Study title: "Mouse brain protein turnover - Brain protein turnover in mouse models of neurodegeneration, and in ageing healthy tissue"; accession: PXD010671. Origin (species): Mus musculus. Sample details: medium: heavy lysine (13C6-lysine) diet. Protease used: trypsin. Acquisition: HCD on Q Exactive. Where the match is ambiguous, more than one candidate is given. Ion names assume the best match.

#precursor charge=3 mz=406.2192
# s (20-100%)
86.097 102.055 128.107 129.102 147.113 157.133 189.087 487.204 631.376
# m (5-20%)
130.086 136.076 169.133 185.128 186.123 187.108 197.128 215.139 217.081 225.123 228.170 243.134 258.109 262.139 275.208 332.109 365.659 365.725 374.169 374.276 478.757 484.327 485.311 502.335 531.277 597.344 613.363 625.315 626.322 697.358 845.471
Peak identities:
  86.097 Imm-L/I
  102.055 Imm-E
  128.107 a1
  129.102 y1-H2O
  130.086 y1-NH3
  147.113 y1
  189.087 int SE-CO
  215.139 a2
  217.081 int SE
  225.123 b2-H2O
  228.170 int VK
  243.134 b2
  258.109 int EQ
  275.208 y2
  332.109 int SED
  365.725 y6 2+
  374.276 y3
  478.757 y8-H2O 2+
  484.327 y4-H2O
  485.311 y4-NH3
  487.204 b4
  502.335 y4
  531.277 y9 2+
  613.363 y5-H2O
  631.376 y5
  845.471 y7
Top hit: (+42.01)-LSEDVEQVKK 0.90
Calculated monoisotopic mass: 1215.6347 Da; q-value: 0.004; Protein: Syntaxin-1B (Stx1b, P61264); Species: Mus musculus; Order not shown by the fragments: none